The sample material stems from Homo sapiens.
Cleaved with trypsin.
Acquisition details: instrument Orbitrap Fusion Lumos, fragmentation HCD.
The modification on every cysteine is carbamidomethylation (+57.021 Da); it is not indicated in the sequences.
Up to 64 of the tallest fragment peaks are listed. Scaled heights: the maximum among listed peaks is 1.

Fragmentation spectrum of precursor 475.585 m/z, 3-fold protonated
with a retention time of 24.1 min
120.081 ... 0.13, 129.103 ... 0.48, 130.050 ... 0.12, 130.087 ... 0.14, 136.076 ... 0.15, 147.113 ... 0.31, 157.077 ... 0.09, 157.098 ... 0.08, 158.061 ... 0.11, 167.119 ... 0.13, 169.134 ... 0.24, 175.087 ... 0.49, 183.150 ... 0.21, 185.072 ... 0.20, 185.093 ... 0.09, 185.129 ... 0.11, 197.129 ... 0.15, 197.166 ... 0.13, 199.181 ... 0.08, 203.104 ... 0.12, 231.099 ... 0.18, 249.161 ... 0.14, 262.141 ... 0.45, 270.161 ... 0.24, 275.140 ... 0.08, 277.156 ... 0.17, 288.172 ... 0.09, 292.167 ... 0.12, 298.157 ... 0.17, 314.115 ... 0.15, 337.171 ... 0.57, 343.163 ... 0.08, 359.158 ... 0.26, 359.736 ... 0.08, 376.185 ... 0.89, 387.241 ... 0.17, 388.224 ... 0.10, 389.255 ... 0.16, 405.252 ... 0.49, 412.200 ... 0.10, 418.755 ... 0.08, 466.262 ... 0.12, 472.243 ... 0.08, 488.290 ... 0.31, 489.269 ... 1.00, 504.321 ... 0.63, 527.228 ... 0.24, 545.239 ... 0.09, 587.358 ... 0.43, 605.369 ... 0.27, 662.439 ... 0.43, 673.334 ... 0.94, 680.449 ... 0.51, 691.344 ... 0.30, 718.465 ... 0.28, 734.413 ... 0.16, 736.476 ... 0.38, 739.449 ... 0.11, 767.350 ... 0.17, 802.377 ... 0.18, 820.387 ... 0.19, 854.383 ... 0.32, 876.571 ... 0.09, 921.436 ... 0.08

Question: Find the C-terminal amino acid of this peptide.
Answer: The residue is lysine (K).

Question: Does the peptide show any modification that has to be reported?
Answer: Reportable modification: yes; oxidation on W7.

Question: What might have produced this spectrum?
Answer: KYLVTEW[+15.9949]LNDK (prob. 90%)

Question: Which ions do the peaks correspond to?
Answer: 129.103 = y_1-H2O; 130.087 = y_1-NH3; 136.076 = Imm-Y; 147.113 = y_1; 203.104 = internal TE-CO; 231.099 = internal TE; 249.161 = internal YL-CO; 262.141 = y_2; 275.140 = b_2-NH3; 277.156 = internal YL; 292.167 = b_2; 337.171 = y_5-H2O++; 343.163 = internal LND; 359.158 = y_3-NH3; 376.185 = y_3; 387.241 = b_3-H2O; 388.224 = b_3-NH3; 405.252 = b_3; 472.243 = y_4-NH3; 489.269 = y_4; 504.321 = b_4; 545.239 = internal W[+15.9949]LND; 587.358 = b_5-H2O; 605.369 = b_5; 673.334 = y_5-H2O; 691.344 = y_5; 734.413 = b_6; 802.377 = y_6-H2O; 820.387 = y_6; 921.436 = y_7